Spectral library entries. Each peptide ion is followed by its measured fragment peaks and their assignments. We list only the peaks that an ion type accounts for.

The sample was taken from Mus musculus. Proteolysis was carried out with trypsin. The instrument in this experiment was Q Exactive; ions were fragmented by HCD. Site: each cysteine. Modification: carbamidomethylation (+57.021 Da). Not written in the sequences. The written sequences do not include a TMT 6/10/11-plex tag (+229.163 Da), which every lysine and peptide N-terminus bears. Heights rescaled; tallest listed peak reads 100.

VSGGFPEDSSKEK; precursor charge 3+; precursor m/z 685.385
120.081 ... 6 immonium F
230.170 ... 100 tag ion
301.244 ... 9 a1+
329.238 ... 12 b1+
376.276 ... 26 y1+
416.270 ... 4 b2+
473.293 ... 3 b3+
505.321 ... 5 y2+
518.824 ... 20 y5++
530.313 ... 7 b4+
576.338 ... 5 y6++
649.388 ... 9 a5+
677.381 ... 7 b5+
679.384 ... 3 precursor-H2O+++
689.384 ... 13 y8++
863.455 ... 3 y12++
863.955 ... 3 y12++ M+1
1018.506 ... 7 b8+
1377.755 ... 3 y8+
ID confidence: near certain

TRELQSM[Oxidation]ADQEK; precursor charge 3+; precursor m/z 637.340
101.071 ... 9 immonium Q
102.055 ... 4 immonium E
230.170 ... 59 tag ion
308.187 ... 9 y3-H2O++
308.685 ... 21 b3++
376.276 ... 62 y1+
429.256 ... 11 b5++
470.291 ... 4 b2-NH3+
472.771 ... 25 b6++
487.309 ... 7 y2-H2O+
505.318 ... 34 y2+
599.337 ... 20 b3-NH3+
615.364 ... 4 y3-H2O+
616.007 ... 75 precursor-CH4SO+++
616.343 ... 100 precursor-CH4SO+++ M+1
633.377 ... 37 y3+
639.319 ... 4 b9++
712.421 ... 13 b4-NH3+
748.403 ... 13 y4+
819.443 ... 12 y5+
840.480 ... 7 b5-NH3+
ID confidence: near certain

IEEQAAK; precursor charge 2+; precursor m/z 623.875
102.055 ... 4 immonium E
230.170 ... 100 tag ion
315.260 ... 18 a1+
343.254 ... 17 b1+
376.276 ... 26 y1+
444.302 ... 6 a2+
447.313 ... 15 y2+
472.297 ... 16 b2+
518.350 ... 13 y3+
573.346 ... 5 a3+
601.340 ... 12 b3+
615.364 ... 2 precursor-NH3++
615.866 ... 3 precursor-NH3++ M+1
629.382 ... 3 y4-NH3+
646.410 ... 7 y4+
701.403 ... 2 a4+
729.398 ... 13 b4+
757.441 ... 2 y5-H2O+
772.440 ... 2 a5+
775.452 ... 6 y5+
800.434 ... 9 b5+
871.471 ... 5 b6+
904.495 ... 11 y6+
ID confidence: near certain

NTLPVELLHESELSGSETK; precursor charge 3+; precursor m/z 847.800
102.056 ... 5 immonium E
110.072 ... 100 immonium H
169.134 ... 9 PV-CO internal
197.128 ... 8 PV internal
223.155 ... 4 LH-CO internal
230.170 ... 59 tag ion
239.114 ... 6 HE-CO internal
249.099 ... 13 HE-H2O internal
251.150 ... 8 LH internal
267.109 ... 23 HE internal
326.171 ... 23 PVE internal
344.213 ... 13 b1+
376.276 ... 37 y1+
380.193 ... 6 LHE internal
417.266 ... 7 a2+
439.255 ... 6 LPVE internal
445.261 ... 31 b2+
477.324 ... 30 y2+
483.184 ... 7 HESE internal
530.350 ... 9 a3+
540.335 ... 6 b3-H2O+
558.345 ... 79 b3+
606.366 ... 8 y3+
623.872 ... 10 b9++
624.373 ... 11 b9++ M+1
688.392 ... 15 b10++
693.399 ... 9 y4+
716.858 ... 5 y11++
722.904 ... 6 b11-H2O++
731.909 ... 8 b11++
750.420 ... 27 y5+
754.466 ... 17 b5+
787.426 ... 4 b12-H2O++
787.926 ... 6 b12-H2O++ M+1
796.431 ... 5 b12++
819.441 ... 5 y6-H2O+
837.452 ... 36 y6+
883.509 ... 64 b6+
950.536 ... 17 y7+
996.594 ... 37 b7+
1079.578 ... 7 y8+
1109.678 ... 32 b8+
1166.612 ... 16 y9+
1277.645 ... 4 y10-H2O+
1295.655 ... 10 y10+
1432.713 ... 4 y11+
ID confidence: near certain

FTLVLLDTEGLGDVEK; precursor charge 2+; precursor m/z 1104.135
120.081 ... 5 immonium F
187.144 ... 3 TL-CO internal
213.160 ... 2 LV internal
215.139 ... 4 TL internal
230.170 ... 100 tag ion
314.207 ... 2 TLV internal
349.244 ... 17 a1+
376.275 ... 48 y1+
377.238 ... 30 b1+
450.291 ... 9 a2+
460.276 ... 8 b2-H2O+
478.286 ... 47 b2+
487.308 ... 2 y2-H2O+
505.318 ... 17 y2+
563.376 ... 14 a3+
573.360 ... 10 b3-H2O+
591.370 ... 62 b3+
604.387 ... 35 y3+
662.443 ... 7 a4+
690.438 ... 54 b4+
719.413 ... 5 y4+
775.526 ... 2 a5+
776.435 ... 12 y5+
803.522 ... 25 b5+
889.520 ... 3 y6+
916.605 ... 7 b6+
946.540 ... 14 y7+
1031.633 ... 11 b7+
1057.569 ... 2 y8-H2O+
1075.580 ... 2 y8+
1176.631 ... 8 y9+
1291.658 ... 5 y10+
1404.735 ... 4 y11+
1517.822 ... 3 y12+
ID confidence: near certain

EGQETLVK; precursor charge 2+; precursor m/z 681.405
101.071 ... 4 immonium Q
102.056 ... 8 immonium E
230.170 ... 100 tag ion
331.218 ... 22 a1+
359.213 ... 26 b1+
376.276 ... 61 y1+
416.234 ... 9 b2+
475.344 ... 17 y2+
516.299 ... 8 a3+
544.293 ... 16 b3+
588.429 ... 9 y3+
645.339 ... 6 a4+
672.405 ... 6 precursor-H2O++
672.897 ... 4 precursor-NH3++
673.337 ... 14 b4+
689.477 ... 17 y4+
756.371 ... 4 b5-H2O+
774.383 ... 12 b5+
859.474 ... 7 a6+
887.468 ... 16 b6+
986.539 ... 11 b7+
1003.599 ... 5 y7+
ID confidence: near certain